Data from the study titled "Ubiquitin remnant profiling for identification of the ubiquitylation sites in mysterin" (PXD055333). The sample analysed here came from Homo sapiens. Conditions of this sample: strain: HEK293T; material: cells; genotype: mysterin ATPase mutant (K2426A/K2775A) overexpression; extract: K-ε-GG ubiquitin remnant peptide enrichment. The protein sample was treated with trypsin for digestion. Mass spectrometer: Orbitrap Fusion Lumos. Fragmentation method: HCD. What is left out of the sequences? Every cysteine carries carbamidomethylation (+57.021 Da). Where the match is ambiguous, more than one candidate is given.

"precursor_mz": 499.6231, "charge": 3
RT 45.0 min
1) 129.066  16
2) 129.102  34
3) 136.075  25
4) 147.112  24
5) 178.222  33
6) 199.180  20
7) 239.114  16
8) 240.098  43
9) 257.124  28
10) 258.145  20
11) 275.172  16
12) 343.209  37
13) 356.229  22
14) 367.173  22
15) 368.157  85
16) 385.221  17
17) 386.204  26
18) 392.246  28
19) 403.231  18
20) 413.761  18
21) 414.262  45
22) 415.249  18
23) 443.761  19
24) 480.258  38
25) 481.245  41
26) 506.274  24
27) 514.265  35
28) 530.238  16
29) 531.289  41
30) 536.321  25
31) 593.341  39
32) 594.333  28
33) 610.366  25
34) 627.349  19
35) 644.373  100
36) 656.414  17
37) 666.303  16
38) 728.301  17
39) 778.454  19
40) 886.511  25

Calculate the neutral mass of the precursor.
The expression (m/z − 1.00728) × 3 evaluates to 1495.847 Da.

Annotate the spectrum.
129.10 y(1)-H2O+; 147.11 y(1)+; 239.11 b(2)-H2O+; 240.10 b(2)-NH3+; 257.12 b(2)+; 258.15 y(2)-NH3+; 275.17 y(2)+; 356.23 internal-LK(gg); 367.17 b(3)-H2O+; 368.16 b(3)-NH3+; 385.22 y(3)-H2O+; 386.20 y(3)-NH3+; 403.23 y(3)+; 443.76 y(6)++; 480.26 b(4)-H2O+; 481.25 b(4)-NH3+; 514.27 y(4)-NH3+; 531.29 y(4)+; 593.34 b(5)-H2O+; 627.35 y(5)-NH3+; 644.37 y(5)+; 886.51 y(6)+

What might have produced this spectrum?
QQQLLK(gg)LQQQK
P(correct): 99%

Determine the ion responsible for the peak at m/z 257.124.
You are looking at b(2)+ at m/z 257.124, which corresponds to the first 2 residues (QQ), charge 1+.

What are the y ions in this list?
y1, y2, y3, y4, y5 and y6.